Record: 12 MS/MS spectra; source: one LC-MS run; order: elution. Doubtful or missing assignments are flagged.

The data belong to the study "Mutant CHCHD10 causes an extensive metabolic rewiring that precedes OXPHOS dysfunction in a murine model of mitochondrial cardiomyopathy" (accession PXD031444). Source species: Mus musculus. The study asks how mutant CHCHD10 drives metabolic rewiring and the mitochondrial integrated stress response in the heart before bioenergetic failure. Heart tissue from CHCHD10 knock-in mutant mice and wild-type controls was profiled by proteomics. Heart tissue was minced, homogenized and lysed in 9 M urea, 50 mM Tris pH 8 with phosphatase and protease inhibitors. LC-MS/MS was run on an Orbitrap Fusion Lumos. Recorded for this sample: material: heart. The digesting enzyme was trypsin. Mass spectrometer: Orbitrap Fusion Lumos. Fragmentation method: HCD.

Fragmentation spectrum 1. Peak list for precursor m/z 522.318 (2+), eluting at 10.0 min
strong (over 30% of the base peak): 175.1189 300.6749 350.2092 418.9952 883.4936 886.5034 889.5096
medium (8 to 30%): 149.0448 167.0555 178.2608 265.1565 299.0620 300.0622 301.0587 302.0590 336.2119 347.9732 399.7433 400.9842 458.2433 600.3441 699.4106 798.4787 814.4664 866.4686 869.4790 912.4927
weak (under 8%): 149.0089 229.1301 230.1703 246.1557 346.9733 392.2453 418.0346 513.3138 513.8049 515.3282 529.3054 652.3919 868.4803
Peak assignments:
ion	m/z
y1	175.1189
y2-NH3	229.1301
y2	246.1557
b4++	350.2092
b1	392.2453
b5++	399.7433
parent-H2O++	513.3138
parent-NH3++	513.8049
y5	515.3282
b2	529.3054
b3	600.3441
y6	652.3919
b4	699.4106
b5	798.4787
Possible peptides:
1. (tmtpro)-SHAVVAR: confident, 99%
Molecular formula: C39[13C]7H79N13[15N]2O12; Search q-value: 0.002; Measured neutral mass: 1042.621 Da; Order taken from the database: none

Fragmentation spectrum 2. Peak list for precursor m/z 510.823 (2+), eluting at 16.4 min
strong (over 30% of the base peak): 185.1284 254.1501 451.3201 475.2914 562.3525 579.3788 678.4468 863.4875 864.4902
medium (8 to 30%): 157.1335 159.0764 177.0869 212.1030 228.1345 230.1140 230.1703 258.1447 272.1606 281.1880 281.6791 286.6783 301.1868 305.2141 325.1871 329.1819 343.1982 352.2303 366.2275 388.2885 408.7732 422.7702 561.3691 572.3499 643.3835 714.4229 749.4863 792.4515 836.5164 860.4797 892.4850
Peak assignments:
ion	m/z
a2	157.1335
int(AS)	159.0764
b2	185.1284
int(ASA-H2O)	212.1030
int(VQ)	228.1345
int(ASA)	230.1140
b3-H2O	254.1501
int(SAV)	258.1447
b3	272.1606
cleaved tag	305.2141
b4-H2O	325.1871
int(ASAV)	329.1819
b4	343.1982
y1	451.3201
y2-H2O	561.3691
y2-NH3	562.3525
y2	579.3788
y3	678.4468
y4	749.4863
y5	836.5164
Possible peptides:
1. IASAVQK(tmtpro): confident, 99%
Molecular formula: C39[13C]7H82N10[15N]2O13; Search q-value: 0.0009; Taxon: Mus musculus; Measured neutral mass: 1019.631 Da; Order taken from the database: I1-A2

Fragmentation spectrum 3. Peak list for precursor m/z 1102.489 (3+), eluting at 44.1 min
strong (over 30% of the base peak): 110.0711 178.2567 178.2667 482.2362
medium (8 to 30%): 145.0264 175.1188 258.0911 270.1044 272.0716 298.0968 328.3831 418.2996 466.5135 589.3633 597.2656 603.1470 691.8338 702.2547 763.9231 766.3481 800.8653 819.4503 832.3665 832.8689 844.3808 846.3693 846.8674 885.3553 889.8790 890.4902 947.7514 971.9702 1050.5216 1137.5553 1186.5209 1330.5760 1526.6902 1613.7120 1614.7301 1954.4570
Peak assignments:
ion	m/z
imm. H	110.0711
y1	175.1188
int(PC(cam))	258.0911
int(C(cam)H-CO)	270.1044
int(C(cam)H)	298.0968
b1	418.2996
y4	482.2362
b3	589.3633
y5	597.2656
b11++	766.3481
b5	819.4503
b12++	846.3693
b12++ isotope	846.8674
y7	885.3553
b13++	889.8790
b6	890.4902
b7	1050.5216
b8	1137.5553
y10	1186.5209
y12	1330.5760
y14	1526.6902
y15	1613.7120
Possible peptides:
1. (tmtpro)-LGNTEAC(cam)SPC(cam)HC(cam)SPVGSLSTQC(cam)DSYGR selected as M+1: confident, 99%
Molecular formula: C126[13C]7H211N39[15N]2O49S4; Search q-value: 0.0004; Taxon: Mus musculus; Measured neutral mass: 3304.445 Da (M+1 peak); Order taken from the database: G2-N3, T4-E5, P9-H11, P14-V15, G16-S17, L18-T20, Q21-C22, S24-G26

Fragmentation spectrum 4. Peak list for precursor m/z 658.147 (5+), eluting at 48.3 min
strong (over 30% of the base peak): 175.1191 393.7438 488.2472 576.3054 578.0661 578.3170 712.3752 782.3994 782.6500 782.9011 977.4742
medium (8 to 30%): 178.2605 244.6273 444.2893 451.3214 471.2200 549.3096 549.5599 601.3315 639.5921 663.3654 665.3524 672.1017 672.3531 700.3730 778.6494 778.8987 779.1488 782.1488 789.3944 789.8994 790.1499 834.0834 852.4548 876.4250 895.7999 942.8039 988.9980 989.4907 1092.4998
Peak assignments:
ion	m/z
y1	175.1191
y4++	244.6273
b4++	393.7438
y4-NH3	471.2200
y4	488.2472
b7++	576.3054
y5	601.3315
y16+++	712.3752
y7	789.3944
y19+++	834.0834
y8	876.4250
b18+++	895.7999
y9	977.4742
y10	1092.4998
Possible peptides:
1. (tmtpro)-RPIDSYDLPK(tmtpro)REDDTSGMLPTDR selected as M+1: probable, 90%
Molecular formula: C128[13C]14H231N35[15N]4O47S; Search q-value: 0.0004; Taxon: Mus musculus; Measured neutral mass: 3285.699 Da (M+1 peak); Order taken from the database: R1-D4, S5-D7, L8-D13, G17-M18, P20-D22

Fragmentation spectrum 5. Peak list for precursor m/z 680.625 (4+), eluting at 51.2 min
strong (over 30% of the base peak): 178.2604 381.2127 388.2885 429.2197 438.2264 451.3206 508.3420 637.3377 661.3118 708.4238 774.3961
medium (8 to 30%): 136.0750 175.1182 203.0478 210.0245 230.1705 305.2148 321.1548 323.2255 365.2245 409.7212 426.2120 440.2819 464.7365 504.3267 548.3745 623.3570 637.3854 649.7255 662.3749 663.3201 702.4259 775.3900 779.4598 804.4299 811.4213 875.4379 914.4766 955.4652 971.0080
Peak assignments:
ion	m/z
imm. Y	136.0750
cleaved tag	305.2148
y1	451.3206
y2	508.3420
y3	637.3854
b4	661.3118
y4	708.4238
b5	774.3961
y5	779.4598
b10++	804.4299
b6	875.4379
b12++	914.4766
b13++	971.0080
Possible peptides:
1. (tmtpro)-D(-h2o)GSDITANDK(tmtpro)YGLAAEGK(tmtpro): unlikely, 35%
2. (tmtpro)-DGSD(-h2o)ITANDK(tmtpro)YGLAAEGK(tmtpro): unlikely, 35%
3. (tmtpro)-DGS(-h2o)DITANDK(tmtpro)YGLAAEGK(tmtpro): unlikely, 15%
Positional isomers that this scan does not fully resolve.
Taxon: Mus musculus; Measured neutral mass: 2718.471 Da

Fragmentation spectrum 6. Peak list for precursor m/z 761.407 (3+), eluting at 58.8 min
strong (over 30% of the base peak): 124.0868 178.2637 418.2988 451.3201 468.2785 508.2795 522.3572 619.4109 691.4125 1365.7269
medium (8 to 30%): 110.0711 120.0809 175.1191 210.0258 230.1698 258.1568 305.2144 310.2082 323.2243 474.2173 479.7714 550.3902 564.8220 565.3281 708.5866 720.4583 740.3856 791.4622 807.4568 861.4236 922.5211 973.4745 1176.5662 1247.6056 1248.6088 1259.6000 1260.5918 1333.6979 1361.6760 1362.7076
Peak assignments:
ion	m/z
imm. F	120.0809
b2	258.1568
cleaved tag	305.2144
y3++	310.2082
y1	451.3201
y2	522.3572
y3	619.4109
y4	720.4583
b8	861.4236
y6	922.5211
b11	1176.5662
b12	1247.6056
b12 isotope	1248.6088
Possible peptides:
1. TRPGSFQSLSDALSDTPAK(tmtpro): confident, 99%
Molecular formula: C92[13C]7H161N25[15N]2O34; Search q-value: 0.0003; Taxon: Mus musculus; Measured neutral mass: 2281.199 Da; Order taken from the database: T1-R2, P3-S8, L9-D11, S14-D15

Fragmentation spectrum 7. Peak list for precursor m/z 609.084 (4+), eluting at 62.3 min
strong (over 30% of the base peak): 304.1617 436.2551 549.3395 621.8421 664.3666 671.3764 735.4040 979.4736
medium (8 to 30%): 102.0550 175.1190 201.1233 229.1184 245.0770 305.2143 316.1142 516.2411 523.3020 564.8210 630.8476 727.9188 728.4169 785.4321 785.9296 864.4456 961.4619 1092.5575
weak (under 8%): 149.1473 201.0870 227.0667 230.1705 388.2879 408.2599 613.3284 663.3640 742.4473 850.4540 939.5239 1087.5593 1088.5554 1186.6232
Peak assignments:
ion	m/z
imm. E	102.0550
y1	175.1190
int(AE)	201.0870
int(LD-CO)	201.1233
int(ED-H2O)	227.0667
int(LD)	229.1184
int(ED)	245.0770
y2	304.1617
cleaved tag	305.2143
int(DAE)	316.1142
a1	408.2599
b1	436.2551
y4	516.2411
y6++	523.3020
b2	549.3395
y7++	564.8210
y8-NH3++	613.3284
y8++	621.8421
b3	664.3666
y9++	671.3764
y10++	727.9188
y10++ isotope	728.4169
b4	735.4040
int(PK(tmtpro)PD)	742.4473
y11++	785.4321
y11++ isotope	785.9296
b5	864.4456
b6-H2O	961.4619
b6	979.4736
b7	1092.5575
Possible peptides:
1. (tmtpro)-MLDAEDIVNT(-h2o)PK(tmtpro)PDER: probable, 90%
Molecular formula: C93[13C]14H175N23[15N]4O34S; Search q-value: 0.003; Taxon: Mus musculus; Measured neutral mass: 2432.307 Da; Order taken from the database: P11-K12, P13-D14

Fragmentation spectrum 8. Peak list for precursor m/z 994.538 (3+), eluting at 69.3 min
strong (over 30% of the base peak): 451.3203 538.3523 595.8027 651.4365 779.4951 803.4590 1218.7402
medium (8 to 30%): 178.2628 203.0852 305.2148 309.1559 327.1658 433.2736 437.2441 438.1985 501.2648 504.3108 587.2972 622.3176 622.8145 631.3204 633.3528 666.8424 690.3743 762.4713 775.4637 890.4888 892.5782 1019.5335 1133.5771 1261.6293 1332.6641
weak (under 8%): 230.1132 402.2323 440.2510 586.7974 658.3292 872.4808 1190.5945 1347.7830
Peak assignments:
ion	m/z
int(AM)	203.0852
int(TQ)	230.1132
cleaved tag	305.2148
int(PTQ-H2O)	309.1559
int(PTQ)	327.1658
b1	433.2736
int(PTQI)	440.2510
y1	451.3203
b2	504.3108
y2	538.3523
b3	633.3528
y3	651.4365
b4	690.3743
y4-NH3	762.4713
a5	775.4637
y4	779.4951
b5	803.4590
b6-H2O	872.4808
b6	890.4888
y5	892.5782
b7	1019.5335
b8	1133.5771
b9	1190.5945
y8	1218.7402
b10	1261.6293
b11	1332.6641
y9	1347.7830
Possible peptides:
1. (tmtpro)-QAEGLSENGAAMAVEPTQIQLSK(tmtpro) selected as M+1: confident, 99%
Molecular formula: C115[13C]14H216N30[15N]4O43S; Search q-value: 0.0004; Taxon: Mus musculus; Measured neutral mass: 2980.592 Da (M+1 peak); Order taken from the database: M12-V14, P16-Q18

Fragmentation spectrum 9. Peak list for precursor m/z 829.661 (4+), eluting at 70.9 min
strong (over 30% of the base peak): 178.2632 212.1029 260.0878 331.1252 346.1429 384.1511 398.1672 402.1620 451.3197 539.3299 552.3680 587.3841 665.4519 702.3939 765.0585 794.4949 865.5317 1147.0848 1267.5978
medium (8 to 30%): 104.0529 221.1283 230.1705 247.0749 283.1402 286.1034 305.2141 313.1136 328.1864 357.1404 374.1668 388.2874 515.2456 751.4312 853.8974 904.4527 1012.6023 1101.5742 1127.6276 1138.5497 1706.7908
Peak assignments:
ion	m/z
imm. M	104.0529
b3	260.0878
cleaved tag	305.2141
b4-H2O	313.1136
int(IVD)	328.1864
b4	331.1252
int(VDM)	346.1429
a5	374.1668
b5-H2O	384.1511
b5	402.1620
b6	515.2456
y5	539.3299
int(GK(tmtpro)P)	587.3841
y6	702.3939
y8	904.4527
y10	1138.5497
y11	1267.5978
Possible peptides:
1. SGDAAIVDMVP(ox)GK(tmtpro)PMC(cam)VESFSDYPPLGR: possible, 45%
2. SGDAAIVDMVPGK(tmtpro)PM(ox)C(cam)VESFSDYPPLGR: unlikely, 20%
3. SGDAAIVDM(ox)VPGK(tmtpro)PMC(cam)VESFSDYPPLGR: unlikely, 20%
Positional isomers that this scan does not fully resolve.
Taxon: Mus musculus; Measured neutral mass: 3314.615 Da

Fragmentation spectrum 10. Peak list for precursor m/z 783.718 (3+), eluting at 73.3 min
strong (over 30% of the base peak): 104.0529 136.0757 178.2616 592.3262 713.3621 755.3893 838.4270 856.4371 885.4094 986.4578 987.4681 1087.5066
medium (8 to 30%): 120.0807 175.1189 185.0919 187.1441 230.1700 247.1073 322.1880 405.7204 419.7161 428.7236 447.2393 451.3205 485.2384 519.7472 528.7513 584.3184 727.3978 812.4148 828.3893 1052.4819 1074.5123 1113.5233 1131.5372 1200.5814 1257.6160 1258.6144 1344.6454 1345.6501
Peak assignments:
ion	m/z
imm. M	104.0529
imm. F	120.0807
imm. Y	136.0757
y1	175.1189
y2	322.1880
y4	584.3184
b3	592.3262
y5	713.3621
a4	727.3978
b4	755.3893
y6	828.3893
b5-H2O	838.4270
b5	856.4371
y7	885.4094
y8	986.4578
y8 isotope	987.4681
y9	1087.5066
y10	1200.5814
y11	1257.6160
y11 isotope	1258.6144
y12	1344.6454
y12 isotope	1345.6501
Possible peptides:
1. (tmtpro)-GTEYTM(ox)SGLTTGDEYVFR selected as M+2: probable, 90%
Molecular formula: C96[13C]7H156N22[15N]2O36S; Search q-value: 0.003; Taxon: Mus musculus; Measured neutral mass: 2348.132 Da (M+2 peak); Order taken from the database: G1-E3, Y15-V16

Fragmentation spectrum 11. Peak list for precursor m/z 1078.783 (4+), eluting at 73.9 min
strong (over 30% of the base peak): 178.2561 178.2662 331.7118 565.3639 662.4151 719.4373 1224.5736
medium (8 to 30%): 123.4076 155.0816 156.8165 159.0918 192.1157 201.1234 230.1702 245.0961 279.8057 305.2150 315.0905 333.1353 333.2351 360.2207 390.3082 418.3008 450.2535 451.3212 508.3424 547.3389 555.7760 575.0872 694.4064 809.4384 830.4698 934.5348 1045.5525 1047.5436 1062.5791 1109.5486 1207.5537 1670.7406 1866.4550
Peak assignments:
ion	m/z
int(GP)	155.0816
imm. W	159.0918
int(VT)	201.1234
cleaved tag	305.2150
y4++	331.7118
y5++	360.2207
a1	390.3082
b1	418.3008
y1	451.3212
y2	508.3424
b2	547.3389
y3	565.3639
y4	662.4151
b3	694.4064
y5	719.4373
b4	809.4384
y6-NH3	830.4698
y7	934.5348
y8-NH3	1045.5525
y8	1062.5791
b7	1109.5486
b8-NH3	1207.5537
b8	1224.5736
Possible peptides:
1. (tmtpro)-IEFDNDADPMSESK(tmtpro)EDQWM(ox)GVTVQSQGPGGK(tmtpro) selected as M+1: unlikely, 35%
2. (tmtpro)-IEFDNDADPM(ox)SESK(tmtpro)EDQWMGVTVQSQGPGGK(tmtpro) selected as M+1: unlikely, 30%
3. (tmtpro)-IEFDNDADPMSESK(tmtpro)EDQW(ox)MGVTVQSQGPGGK(tmtpro) selected as M+1: unlikely, 20%
4. (tmtpro)-IEFDNDADP(ox)MSESK(tmtpro)EDQWMGVTVQSQGPGGK(tmtpro) selected as M+1: unlikely, 5%
Positional isomers that this scan does not fully resolve.
Taxon: Mus musculus; Measured neutral mass: 4311.103 Da (M+1 peak)

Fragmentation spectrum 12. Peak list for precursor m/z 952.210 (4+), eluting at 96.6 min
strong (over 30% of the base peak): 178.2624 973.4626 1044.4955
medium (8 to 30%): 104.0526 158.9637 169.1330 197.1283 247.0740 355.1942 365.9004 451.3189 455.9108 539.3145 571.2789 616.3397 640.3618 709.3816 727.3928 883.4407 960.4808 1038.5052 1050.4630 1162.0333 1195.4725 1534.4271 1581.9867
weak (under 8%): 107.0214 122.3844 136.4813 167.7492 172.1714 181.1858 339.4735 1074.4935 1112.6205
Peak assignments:
ion	m/z
imm. M	104.0526
b2	539.3145
y5	616.3397
b3	640.3618
b4-H2O	709.3816
b4	727.3928
b6	973.4626
y15++	1038.5052
b7	1044.4955
Possible peptides:
1. (tmtpro)-SFTSMDAPVMIMN(deam)GK(tmtpro)DEMHDVEDELAQR: likely, 70%
2. (tmtpro)-SFTSMDAPVMIMNGK(tmtpro)DEMHDVEDELAQR selected as M+1: unlikely, 20%
The extra dalton could be deamidation or an isotope peak.
Taxon: Mus musculus; Measured neutral mass: 3804.811 Da